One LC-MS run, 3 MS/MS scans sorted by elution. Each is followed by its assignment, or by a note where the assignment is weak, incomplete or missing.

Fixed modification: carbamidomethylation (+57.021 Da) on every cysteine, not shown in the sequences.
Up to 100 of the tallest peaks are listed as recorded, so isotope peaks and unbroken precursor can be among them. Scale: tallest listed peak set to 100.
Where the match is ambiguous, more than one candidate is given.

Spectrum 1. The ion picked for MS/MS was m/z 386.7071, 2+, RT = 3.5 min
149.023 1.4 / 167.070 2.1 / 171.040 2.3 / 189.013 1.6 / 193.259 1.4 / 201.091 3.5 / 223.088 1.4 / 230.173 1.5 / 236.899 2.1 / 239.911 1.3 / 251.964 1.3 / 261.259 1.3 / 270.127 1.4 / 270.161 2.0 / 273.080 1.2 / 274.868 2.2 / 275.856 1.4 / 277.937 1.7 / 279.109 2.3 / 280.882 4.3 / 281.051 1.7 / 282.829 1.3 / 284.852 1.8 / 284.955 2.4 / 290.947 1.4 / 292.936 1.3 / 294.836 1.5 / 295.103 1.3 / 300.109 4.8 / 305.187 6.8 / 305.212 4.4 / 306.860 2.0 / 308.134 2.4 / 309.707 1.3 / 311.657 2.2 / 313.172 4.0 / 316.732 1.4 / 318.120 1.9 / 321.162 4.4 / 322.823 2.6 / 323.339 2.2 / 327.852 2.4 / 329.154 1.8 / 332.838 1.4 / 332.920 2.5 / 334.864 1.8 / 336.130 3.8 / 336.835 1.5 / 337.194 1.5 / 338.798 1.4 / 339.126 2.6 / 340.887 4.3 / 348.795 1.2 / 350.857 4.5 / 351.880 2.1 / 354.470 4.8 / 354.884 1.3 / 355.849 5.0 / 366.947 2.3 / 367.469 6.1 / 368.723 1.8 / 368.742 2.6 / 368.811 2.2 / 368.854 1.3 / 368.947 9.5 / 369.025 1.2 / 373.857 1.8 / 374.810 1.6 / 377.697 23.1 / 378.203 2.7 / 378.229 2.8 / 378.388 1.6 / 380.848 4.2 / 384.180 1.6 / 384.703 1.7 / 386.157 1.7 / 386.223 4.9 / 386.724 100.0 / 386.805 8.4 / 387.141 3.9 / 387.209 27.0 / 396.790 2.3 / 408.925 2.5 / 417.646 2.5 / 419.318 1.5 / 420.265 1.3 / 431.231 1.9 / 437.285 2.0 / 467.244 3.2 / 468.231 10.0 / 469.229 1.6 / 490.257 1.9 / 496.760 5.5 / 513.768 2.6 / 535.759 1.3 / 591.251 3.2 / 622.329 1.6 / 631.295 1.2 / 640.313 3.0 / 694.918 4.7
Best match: no confident match
Neutral mass: 771.400 Da

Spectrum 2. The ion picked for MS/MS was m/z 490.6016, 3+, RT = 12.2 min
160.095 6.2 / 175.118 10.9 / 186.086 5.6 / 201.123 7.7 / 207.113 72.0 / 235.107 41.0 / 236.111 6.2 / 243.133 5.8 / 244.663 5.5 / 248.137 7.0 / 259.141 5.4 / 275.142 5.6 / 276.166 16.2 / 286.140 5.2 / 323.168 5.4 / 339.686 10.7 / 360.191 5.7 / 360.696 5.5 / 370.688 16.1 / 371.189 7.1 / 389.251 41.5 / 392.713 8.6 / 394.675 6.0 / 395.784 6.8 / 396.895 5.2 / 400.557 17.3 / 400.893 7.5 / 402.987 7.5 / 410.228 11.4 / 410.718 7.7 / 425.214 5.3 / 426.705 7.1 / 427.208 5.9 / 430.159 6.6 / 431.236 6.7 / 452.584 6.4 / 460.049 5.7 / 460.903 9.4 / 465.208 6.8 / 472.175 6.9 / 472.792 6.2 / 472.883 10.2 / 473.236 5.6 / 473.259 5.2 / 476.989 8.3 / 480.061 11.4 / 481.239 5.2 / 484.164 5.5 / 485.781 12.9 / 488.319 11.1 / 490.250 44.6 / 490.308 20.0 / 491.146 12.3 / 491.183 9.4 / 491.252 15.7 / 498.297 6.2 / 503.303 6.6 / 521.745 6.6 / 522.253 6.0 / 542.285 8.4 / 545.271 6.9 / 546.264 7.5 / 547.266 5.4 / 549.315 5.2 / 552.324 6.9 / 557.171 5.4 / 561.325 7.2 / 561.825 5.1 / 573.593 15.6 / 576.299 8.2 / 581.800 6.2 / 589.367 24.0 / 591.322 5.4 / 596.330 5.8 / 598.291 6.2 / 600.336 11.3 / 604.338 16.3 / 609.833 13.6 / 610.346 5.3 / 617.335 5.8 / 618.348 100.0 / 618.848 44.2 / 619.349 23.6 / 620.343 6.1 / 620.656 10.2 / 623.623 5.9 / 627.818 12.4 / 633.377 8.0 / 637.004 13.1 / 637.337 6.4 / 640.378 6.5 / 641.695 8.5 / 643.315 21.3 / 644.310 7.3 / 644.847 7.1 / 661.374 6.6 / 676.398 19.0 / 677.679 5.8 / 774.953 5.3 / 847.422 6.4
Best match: none found
Neutral mass: 1468.783 Da

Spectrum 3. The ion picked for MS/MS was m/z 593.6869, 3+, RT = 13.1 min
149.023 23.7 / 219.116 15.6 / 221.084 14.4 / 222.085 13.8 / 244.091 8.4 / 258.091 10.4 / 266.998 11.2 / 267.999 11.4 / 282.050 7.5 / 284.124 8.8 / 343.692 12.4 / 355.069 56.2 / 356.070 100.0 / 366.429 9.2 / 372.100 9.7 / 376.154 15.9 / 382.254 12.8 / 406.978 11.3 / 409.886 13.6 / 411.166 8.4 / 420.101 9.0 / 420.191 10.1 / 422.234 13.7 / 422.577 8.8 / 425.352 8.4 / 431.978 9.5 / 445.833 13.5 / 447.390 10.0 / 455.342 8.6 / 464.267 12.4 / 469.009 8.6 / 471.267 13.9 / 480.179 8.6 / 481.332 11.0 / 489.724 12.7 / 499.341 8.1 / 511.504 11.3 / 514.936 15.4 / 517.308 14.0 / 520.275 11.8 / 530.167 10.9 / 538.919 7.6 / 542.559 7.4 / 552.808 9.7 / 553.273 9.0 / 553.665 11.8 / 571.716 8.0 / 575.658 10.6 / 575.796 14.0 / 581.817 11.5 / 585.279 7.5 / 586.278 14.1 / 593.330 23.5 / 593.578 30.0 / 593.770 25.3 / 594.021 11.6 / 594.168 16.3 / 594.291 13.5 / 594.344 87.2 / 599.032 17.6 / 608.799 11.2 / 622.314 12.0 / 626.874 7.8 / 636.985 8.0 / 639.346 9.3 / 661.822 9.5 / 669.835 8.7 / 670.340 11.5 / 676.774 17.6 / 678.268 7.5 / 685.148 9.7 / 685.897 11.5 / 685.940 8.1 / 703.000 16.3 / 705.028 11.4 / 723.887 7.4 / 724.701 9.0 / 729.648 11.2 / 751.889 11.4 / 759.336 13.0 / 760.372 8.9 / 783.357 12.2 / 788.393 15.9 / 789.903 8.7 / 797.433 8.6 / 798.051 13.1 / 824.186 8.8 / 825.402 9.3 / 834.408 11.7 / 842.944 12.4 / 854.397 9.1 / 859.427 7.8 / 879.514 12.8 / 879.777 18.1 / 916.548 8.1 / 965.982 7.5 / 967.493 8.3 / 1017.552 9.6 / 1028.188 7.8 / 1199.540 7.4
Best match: not identified
Neutral mass: 1778.039 Da

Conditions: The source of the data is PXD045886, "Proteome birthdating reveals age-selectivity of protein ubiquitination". Derived from Homo sapiens. The study develops proteome birthdating, which barcodes proteins by their time of synthesis with NeuCode isotopic lysine labels, to measure turnover and the age distribution of ubiquitinated proteins in human cells. These two runs are vehicle (DMSO) treated replicates. Sample conditions: treatment: vehicle (DMSO). Enzyme used for proteolysis: trypsin. Instrument: Orbitrap Fusion Lumos, HCD.